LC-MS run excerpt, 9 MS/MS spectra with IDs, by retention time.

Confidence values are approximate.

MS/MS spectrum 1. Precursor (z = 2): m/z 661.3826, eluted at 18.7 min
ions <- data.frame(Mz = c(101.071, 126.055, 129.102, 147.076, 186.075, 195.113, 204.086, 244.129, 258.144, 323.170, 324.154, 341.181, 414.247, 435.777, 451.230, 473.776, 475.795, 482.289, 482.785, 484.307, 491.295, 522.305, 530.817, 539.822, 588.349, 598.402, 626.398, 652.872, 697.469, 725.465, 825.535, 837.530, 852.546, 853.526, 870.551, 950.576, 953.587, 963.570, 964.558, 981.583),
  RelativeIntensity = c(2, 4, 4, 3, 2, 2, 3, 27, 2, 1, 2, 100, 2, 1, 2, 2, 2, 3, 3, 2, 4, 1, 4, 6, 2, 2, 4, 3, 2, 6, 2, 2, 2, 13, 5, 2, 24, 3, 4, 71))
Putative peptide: EKRVIVQQPPQ (almost certain)
Chemical formula: C58H100N18O17
Precursor error: -0.6 ppm
Bonds covered: 8 of 10
Species: Diaphorina citri
Measured neutral mass: 1320.751 Da
Peak assignments:
- y1, 147.076
- y2, 244.129
- y3, 341.181
- b2, 258.144
- b3, 414.247
- b5, 626.398
- b6, 725.465
- b7, 853.526
- b8, 981.583
- b8 2+, 491.295
- b9 2+, 539.822
- b10 2+, 588.349
- y3-H2O, 323.170
- y3-NH3, 324.154
- y4-H2O, 451.230
- b8-H2O, 963.570
- b8-NH3, 964.558
- b8-H2O 2+, 482.289
- b8-NH3 2+, 482.785
- b9-H2O 2+, 530.817
- a5, 598.402
- a6, 697.469
- a7, 825.535
- a8, 953.587
- p-NH3 2+, 652.872
- int PP, 195.113
- Q immonium, 101.071

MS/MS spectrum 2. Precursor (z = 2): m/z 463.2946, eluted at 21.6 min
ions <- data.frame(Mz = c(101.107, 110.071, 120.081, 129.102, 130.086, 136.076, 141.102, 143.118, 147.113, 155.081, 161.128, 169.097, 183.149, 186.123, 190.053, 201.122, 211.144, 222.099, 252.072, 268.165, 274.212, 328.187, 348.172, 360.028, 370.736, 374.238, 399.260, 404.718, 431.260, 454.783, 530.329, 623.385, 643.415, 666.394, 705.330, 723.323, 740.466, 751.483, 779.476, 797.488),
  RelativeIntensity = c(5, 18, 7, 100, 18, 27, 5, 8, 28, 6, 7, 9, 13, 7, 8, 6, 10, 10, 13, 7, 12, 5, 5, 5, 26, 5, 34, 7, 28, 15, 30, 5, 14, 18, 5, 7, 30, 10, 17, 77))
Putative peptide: KGPLVGGGIK (almost certain)
Chemical formula: C42H76N12O11
Precursor error: -1.1 ppm
Bonds covered: 8 of 9
Species: Diaphorina citri
Measured neutral mass: 924.575 Da
Peak assignments:
- y1, 147.113
- y4, 374.238
- y5, 431.260
- y6, 530.329
- y7, 643.415
- y8, 740.466
- y8 2+, 370.736
- y9, 797.488
- b2, 186.123
- b8, 666.394
- b9, 779.476
- y1-H2O, 129.102
- y1-NH3, 130.086
- b2-NH3, 169.097
- b6-NH3 2+, 268.165
- a1, 101.107
- a9, 751.483
- p-NH3 2+, 454.783
- int GP, 155.081
- int PL-CO, 183.149
- int PL, 211.144

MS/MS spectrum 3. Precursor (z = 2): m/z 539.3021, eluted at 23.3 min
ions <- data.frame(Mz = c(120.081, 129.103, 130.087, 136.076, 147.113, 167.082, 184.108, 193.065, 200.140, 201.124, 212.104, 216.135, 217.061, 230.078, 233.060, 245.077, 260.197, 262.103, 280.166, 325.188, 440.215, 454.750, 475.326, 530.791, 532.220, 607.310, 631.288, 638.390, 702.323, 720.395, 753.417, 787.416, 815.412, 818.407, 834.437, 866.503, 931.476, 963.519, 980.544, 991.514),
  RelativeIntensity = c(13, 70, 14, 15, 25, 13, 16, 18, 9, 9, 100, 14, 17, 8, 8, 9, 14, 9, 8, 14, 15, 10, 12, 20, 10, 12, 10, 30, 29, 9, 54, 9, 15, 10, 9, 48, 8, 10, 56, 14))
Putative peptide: PNIDYSKIK (almost certain)
Chemical formula: C49H80N12O15
Precursor error: +2.8 ppm
Bonds covered: 7 of 8
Species: Diaphorina citri
Measured neutral mass: 1076.590 Da
Peak assignments:
- y1, 147.113
- y2, 260.197
- y4, 475.326
- y5, 638.390
- y6, 753.417
- y7, 866.503
- y8, 980.544
- b2, 212.104
- b3, 325.188
- b4, 440.215
- b7, 818.407
- y1-H2O, 129.103
- y1-NH3, 130.087
- y8-NH3, 963.519
- a2, 184.108
- p-NH3 2+, 530.791
- int SK, 216.135
- Y immonium, 136.076

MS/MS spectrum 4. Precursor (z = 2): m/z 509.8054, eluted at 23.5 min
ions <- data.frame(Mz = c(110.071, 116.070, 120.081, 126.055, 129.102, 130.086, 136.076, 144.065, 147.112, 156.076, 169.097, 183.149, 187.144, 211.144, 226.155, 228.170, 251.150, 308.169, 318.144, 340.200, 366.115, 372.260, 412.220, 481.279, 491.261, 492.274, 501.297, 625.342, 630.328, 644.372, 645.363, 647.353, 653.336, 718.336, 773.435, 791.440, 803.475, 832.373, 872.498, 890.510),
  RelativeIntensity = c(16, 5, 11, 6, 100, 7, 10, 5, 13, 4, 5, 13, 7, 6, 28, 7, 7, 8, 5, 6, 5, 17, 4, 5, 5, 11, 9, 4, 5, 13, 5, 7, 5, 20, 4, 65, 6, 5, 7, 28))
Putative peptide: KVFGTNPKK (almost certain)
Chemical formula: C47H79N13O12
Precursor error: -0.9 ppm
Bonds covered: 5 of 8
Species: Diaphorina citri
Measured neutral mass: 1017.596 Da
Peak assignments:
- y1, 147.112
- y3, 372.260
- y6, 644.372
- y7, 791.440
- y8, 890.510
- b2, 228.170
- b6, 647.353
- b8, 872.498
- y1-H2O, 129.102
- y1-NH3, 130.086
- y7-H2O, 773.435
- b2-NH3, 211.144
- b6-NH3, 630.328
- p-NH3 2+, 501.297
- int NPK, 340.200
- F immonium, 120.081

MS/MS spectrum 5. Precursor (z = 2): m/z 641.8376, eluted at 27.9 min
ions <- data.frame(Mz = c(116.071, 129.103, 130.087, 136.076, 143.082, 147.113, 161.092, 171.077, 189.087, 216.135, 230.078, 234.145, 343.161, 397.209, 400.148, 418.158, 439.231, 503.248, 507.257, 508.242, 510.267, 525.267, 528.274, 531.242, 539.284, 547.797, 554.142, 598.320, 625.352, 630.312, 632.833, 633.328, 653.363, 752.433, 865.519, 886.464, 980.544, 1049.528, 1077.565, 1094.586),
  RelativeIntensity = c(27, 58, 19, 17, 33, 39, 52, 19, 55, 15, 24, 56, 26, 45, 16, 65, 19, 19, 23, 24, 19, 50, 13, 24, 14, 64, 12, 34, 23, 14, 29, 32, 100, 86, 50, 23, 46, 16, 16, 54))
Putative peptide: STNDLVKQYSK (almost certain)
Chemical formula: C55H91N15O20
Precursor error: +3.2 ppm
Bonds covered: 10 of 10
Measured neutral mass: 1281.661 Da
Peak assignments:
- y1, 147.113
- y2, 234.145
- y3, 397.209
- y4, 525.267
- y5, 653.363
- y6, 752.433
- y7, 865.519
- y8, 980.544
- y9, 1094.586
- y9 2+, 547.797
- y10 2+, 598.320
- b2, 189.087
- b4, 418.158
- b5, 531.242
- b6, 630.312
- b8, 886.464
- b9, 1049.528
- y1-H2O, 129.103
- y1-NH3, 130.087
- y2-H2O, 216.135
- y4-H2O, 507.257
- y4-NH3, 508.242
- y9-NH3, 1077.565
- y9-NH3 2+, 539.284
- b2-H2O, 171.077
- b4-H2O, 400.148
- a2, 161.092
- a5, 503.248
- p-H2O 2+, 632.833
- p-NH3 2+, 633.328
- int ND, 230.078
- int NDL, 343.161
- Y immonium, 136.076

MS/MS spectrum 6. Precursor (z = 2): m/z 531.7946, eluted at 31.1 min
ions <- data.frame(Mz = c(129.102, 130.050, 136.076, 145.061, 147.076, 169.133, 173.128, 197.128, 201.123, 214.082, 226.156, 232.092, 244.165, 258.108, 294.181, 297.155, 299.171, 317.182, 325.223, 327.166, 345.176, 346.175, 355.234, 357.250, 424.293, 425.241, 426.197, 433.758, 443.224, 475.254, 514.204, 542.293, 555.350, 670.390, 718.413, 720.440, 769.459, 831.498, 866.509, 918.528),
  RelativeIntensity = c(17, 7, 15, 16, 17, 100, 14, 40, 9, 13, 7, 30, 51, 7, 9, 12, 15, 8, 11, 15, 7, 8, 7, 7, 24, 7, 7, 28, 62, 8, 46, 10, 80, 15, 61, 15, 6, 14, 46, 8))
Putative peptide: SGSLYPTLPK (almost certain)
Chemical formula: C49H79N11O15
Precursor error: -1.0 ppm
Bonds covered: 6 of 9
Species: Diaphorina citri
Measured neutral mass: 1061.575 Da
Peak assignments:
- y2, 244.165
- y3, 357.250
- y5, 555.350
- y6, 718.413
- y7, 831.498
- y8, 918.528
- b2, 145.061
- b3, 232.092
- b4, 345.176
- y1-H2O, 129.102
- y2-H2O, 226.156
- b3-H2O, 214.082
- b4-H2O, 327.166
- a4, 317.182
- int LYPT, 475.254
- Y immonium, 136.076

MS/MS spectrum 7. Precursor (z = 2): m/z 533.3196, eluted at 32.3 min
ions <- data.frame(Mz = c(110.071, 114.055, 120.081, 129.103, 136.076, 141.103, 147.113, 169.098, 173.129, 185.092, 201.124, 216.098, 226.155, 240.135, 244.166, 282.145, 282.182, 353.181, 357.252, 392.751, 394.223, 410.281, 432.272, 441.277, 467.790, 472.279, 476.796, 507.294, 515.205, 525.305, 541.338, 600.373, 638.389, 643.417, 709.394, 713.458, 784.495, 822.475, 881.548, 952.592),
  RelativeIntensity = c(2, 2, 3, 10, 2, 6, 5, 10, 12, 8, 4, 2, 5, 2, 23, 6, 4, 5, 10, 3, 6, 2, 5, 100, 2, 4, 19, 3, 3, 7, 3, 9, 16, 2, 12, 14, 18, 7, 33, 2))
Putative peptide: (+42.01)-AAPALKDLPK (almost certain)
Chemical formula: C49H84N12O14
Precursor error: +1.5 ppm
Bonds covered: 9 of 9
Species: Diaphorina citri
Measured neutral mass: 1064.625 Da
Peak assignments:
- y1, 147.113
- y2, 244.166
- y3, 357.252
- y4, 472.279
- y5, 600.373
- y6, 713.458
- y7, 784.495
- y7 2+, 392.751
- y8, 881.548
- y8 2+, 441.277
- y9, 952.592
- y9 2+, 476.796
- b1, 114.055
- b2, 185.092
- b3, 282.145
- b4, 353.181
- b7, 709.394
- b8, 822.475
- y1-H2O, 129.103
- y2-H2O, 226.155
- y8-H2O 2+, 432.272
- y9-H2O 2+, 467.790
- int AP-CO, 141.103
- int AP, 169.098
- int APA, 240.135
- int PAL, 282.182
- int PALKD, 525.305
- int PALKDL, 638.389

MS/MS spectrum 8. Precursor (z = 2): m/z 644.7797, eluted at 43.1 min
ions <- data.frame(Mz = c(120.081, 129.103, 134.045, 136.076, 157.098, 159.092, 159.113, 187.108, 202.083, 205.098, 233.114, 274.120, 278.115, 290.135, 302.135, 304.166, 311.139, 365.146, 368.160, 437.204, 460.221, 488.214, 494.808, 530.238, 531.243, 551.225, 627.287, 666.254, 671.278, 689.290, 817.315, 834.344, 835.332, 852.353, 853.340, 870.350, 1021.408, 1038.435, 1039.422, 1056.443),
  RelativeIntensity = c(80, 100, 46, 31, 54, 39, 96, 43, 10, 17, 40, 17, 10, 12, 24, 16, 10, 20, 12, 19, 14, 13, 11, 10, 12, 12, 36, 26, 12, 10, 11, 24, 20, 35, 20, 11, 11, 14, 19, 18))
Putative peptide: SVDWSNYFGVD (almost certain)
Chemical formula: C59H77N13O20
Precursor error: +3.2 ppm
Bonds covered: 8 of 10
Species: Diaphorina citri
Measured neutral mass: 1287.545 Da
Peak assignments:
- y1, 134.045
- y2, 233.114
- y3, 290.135
- y4, 437.204
- b2, 187.108
- b3, 302.135
- b4, 488.214
- b6, 689.290
- b7, 852.353
- b9, 1056.443
- b6-H2O, 671.278
- b7-H2O, 834.344
- b7-NH3, 835.332
- b9-H2O, 1038.435
- b9-NH3, 1039.422
- a2, 159.113
- a4, 460.221
- int GV-CO, 129.103
- int GV, 157.098
- int SN, 202.083
- int FG, 205.098
- int WS, 274.120
- int NY, 278.115
- int FGV, 304.166
- int YF, 311.139
- int SNY, 365.146
- int YFG, 368.160
- int WSNY, 551.225
- F immonium, 120.081
- Y immonium, 136.076
- W immonium, 159.092

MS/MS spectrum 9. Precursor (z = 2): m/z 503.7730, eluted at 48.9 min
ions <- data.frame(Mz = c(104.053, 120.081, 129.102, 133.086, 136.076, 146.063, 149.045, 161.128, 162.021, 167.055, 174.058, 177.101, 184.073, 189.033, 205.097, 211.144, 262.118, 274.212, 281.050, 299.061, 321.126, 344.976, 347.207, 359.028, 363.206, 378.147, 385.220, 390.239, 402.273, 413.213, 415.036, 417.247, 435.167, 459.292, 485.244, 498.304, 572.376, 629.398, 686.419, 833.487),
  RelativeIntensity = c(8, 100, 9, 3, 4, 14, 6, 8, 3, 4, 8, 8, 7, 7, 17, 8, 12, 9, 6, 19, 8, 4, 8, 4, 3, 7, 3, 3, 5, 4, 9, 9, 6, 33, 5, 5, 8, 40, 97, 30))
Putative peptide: (+42.01)-MFGGIGAALK (almost certain)
Chemical formula: C46H75N11O12S
Precursor error: -0.3 ppm
Bonds covered: 6 of 9
Species: Diaphorina citri
Measured neutral mass: 1005.531 Da
Peak assignments:
- y4, 402.273
- y5, 459.292
- y6, 572.376
- y7, 629.398
- y8, 686.419
- y9, 833.487
- y9 2+, 417.247
- b1, 174.058
- b2, 321.126
- b3, 378.147
- b4, 435.167
- y1-H2O, 129.102
- a1, 146.063
- int FG-CO, 177.101
- int FG, 205.097
- int FGG, 262.118
- M immonium, 104.053
- F immonium, 120.081

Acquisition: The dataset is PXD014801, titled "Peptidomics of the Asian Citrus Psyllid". Sample organism: Diaphorina citri. The study develops methods to extract endogenous peptides from the Asian citrus psyllid, the insect vector of the bacteria causing Huanglongbing, and describes its native peptidome with a focus on candidate neuropeptides. Phenol, chloroform/methanol and TCA/acetone extraction methods were compared. The peptides were measured without protease digestion. Instrument used: Orbitrap Fusion Lumos.